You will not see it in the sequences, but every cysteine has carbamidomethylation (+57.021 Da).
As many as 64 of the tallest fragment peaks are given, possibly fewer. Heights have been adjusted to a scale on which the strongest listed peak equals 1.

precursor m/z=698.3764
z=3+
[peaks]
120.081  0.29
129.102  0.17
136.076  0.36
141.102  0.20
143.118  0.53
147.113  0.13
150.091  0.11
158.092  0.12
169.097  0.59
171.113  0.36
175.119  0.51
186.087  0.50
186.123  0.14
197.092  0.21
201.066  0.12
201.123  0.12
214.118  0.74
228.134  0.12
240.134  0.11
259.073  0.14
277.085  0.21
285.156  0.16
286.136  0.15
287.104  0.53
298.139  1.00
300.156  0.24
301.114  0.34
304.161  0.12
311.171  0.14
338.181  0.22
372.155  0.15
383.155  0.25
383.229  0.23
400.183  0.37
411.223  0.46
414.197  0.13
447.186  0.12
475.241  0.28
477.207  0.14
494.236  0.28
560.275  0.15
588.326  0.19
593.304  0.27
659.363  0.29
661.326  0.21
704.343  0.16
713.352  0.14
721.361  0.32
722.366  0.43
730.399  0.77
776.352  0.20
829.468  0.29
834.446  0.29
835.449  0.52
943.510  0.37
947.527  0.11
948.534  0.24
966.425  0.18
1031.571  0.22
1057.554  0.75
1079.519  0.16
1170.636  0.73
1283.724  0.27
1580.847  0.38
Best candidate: VNADIPAEILNNVAALHYR
Chance of being right: 0.99
Explained intensity: 63% | Bond coverage: 15 of 18
Peak identities: Imm-Y (136.076), int(PA-CO) (141.102), int(VA-CO) (143.118), y1-NH3 (158.092), int(PA) (169.097), int(VA) (171.113), y1 (175.119), int(NA) (186.087), a2 (186.123), b2-NH3 (197.092), b2 (214.118), int(LN) (228.134), b3 (285.156), int(PAE) (298.139), int(ADI) (300.156), int(NAD) (301.114), y2 (338.181), b4-NH3 (383.155), b4 (400.183), int(IPAE) (411.223), int(NADI) (414.197), y3 (475.241), y4 (588.326), y5 (659.363), y6 (730.399), y7 (829.468), y8 (943.510), y9 (1057.554), y10 (1170.636), y11 (1283.724), y14 (1580.847)

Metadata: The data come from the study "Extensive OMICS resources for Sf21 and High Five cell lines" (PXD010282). Species in the dataset: Spodoptera frugiperda and Trichoplusia ni. Sample conditions: strain: Sf21; material: cells; extract: tryptic peptides, high pH reversed-phase prefractionated; method: MaxQuant Andromeda peak list, HCD FTMS. Digestion of the proteins employed trypsin. The software merged each recognised isotope cluster into one peak at charge 1.